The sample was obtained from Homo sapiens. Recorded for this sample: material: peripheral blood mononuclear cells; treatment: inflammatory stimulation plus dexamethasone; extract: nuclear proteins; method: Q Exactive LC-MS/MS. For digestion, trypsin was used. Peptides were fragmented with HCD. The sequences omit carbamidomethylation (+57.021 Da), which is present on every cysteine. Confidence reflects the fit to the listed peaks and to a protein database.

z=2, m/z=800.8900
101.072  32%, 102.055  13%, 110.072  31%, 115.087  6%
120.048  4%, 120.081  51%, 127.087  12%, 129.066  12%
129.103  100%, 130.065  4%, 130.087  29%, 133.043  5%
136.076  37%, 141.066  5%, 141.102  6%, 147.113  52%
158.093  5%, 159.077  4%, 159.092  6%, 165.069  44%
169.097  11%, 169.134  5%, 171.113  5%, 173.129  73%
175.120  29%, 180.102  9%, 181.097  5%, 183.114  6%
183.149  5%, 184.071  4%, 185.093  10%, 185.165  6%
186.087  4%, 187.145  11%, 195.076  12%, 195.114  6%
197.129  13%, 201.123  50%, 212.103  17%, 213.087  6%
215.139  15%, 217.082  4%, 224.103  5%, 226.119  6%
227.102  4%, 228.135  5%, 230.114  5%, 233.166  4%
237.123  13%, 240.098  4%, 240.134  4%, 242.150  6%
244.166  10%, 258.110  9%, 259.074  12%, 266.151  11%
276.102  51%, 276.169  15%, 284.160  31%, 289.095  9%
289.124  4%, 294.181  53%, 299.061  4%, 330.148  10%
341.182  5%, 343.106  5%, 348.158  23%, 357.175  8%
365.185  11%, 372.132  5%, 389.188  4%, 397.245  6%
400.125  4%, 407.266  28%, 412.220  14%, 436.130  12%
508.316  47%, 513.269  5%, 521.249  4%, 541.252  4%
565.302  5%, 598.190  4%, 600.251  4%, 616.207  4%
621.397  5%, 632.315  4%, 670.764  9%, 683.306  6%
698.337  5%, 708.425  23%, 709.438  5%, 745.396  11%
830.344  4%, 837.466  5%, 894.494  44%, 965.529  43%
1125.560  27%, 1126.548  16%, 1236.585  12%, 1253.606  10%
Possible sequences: {"SLM(ox)QCAGESITLFK": "near certain, 99%"}
Modifications: oxidation on M3
Formula: C68H113N17O23S2
Precursor mass error: +1.1 ppm
Intensity explained: 64%
Source protein: Serine-protein kinase ATM (ATM, Q13315)
Location: 751-764
Taxon: Homo sapiens
Peak labels:
129.103 y1-18
173.129 a2
294.181 y2
147.113 y1
276.102 internal M(ox)Q
120.081 immonium F
201.123 b2
508.316 y4
894.494 y8
965.529 y9
101.072 immonium Q
284.160 b3-64
130.087 y1-17
407.266 y3
1125.560 y10
708.425 y6
348.158 b3
276.169 y2-18
215.139 internal IT
412.220 b4-64
197.129 internal IT-18
102.055 immonium E
436.130 internal M(ox)QC
1236.585 y11-17
129.066 internal AG
187.145 internal IT-28
330.148 b3-18
1253.606 y11
289.095 internal QC
258.110 internal AGE
183.114 b2-18
133.043 immonium C(cam)
837.466 y7
621.397 y5
389.188 internal LM(ox)Q
217.082 internal ES
240.098 internal AGE-18